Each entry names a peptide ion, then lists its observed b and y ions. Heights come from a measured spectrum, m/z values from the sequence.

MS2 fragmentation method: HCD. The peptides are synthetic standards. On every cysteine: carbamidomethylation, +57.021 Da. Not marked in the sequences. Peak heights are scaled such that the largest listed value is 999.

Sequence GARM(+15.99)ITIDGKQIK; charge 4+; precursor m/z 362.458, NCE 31
129.066[110] b2;
143.087[80] b3 2+;
147.113[490] y1;
216.605[150] b4 2+;
258.679[30] y4 2+;
260.197[160] y2;
273.147[20] b5 2+;
285.167[579] b3;
287.190[769] y5 2+;
323.671[120] b6 2+;
339.210[20] y9 3+;
344.703[320] y6 2+;
388.255[210] y3;
401.245[240] y7 2+;
432.202[380] b4;
440.255[40] y11 3+;
451.769[210] y8 2+;
516.350[70] y4;
530.284[10] b10 2+;
545.286[130] b5;
573.372[380] y5;
646.334[70] b6;
688.399[999] y6;
801.483[80] y7;
902.531[30] y8

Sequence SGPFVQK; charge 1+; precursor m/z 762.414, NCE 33
147.113[120] y1;
242.114[569] b3;
275.171[559] y2;
374.240[490] y3;
389.182[999] b4;
488.250[799] b5;
521.308[90] y4;
616.309[160] b6;
618.361[430] y5;
675.382[80] y6

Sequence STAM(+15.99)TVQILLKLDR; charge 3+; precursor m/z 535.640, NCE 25
175.119[50] y1;
189.087[240] b2;
260.124[30] b3;
379.250[30] y6 2+;
403.230[40] y3;
407.159[50] b4;
435.792[10] y7 2+;
499.821[90] y8 2+;
531.325[40] y4;
549.356[180] y9 2+;
599.880[549] y10 2+;
644.409[70] y5;
673.397[549] y11 2+;
708.916[999] y12 2+;
757.493[30] y6;
759.440[30] y13 2+;
870.577[40] y7;
998.636[60] y8

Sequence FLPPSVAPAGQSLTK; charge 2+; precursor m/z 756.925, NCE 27
261.160[20] b2;
578.322[30] y12 2+;
626.848[999] y13 2+;
801.446[30] y8;
872.484[20] y9;
1155.637[30] y12;
1252.690[20] y13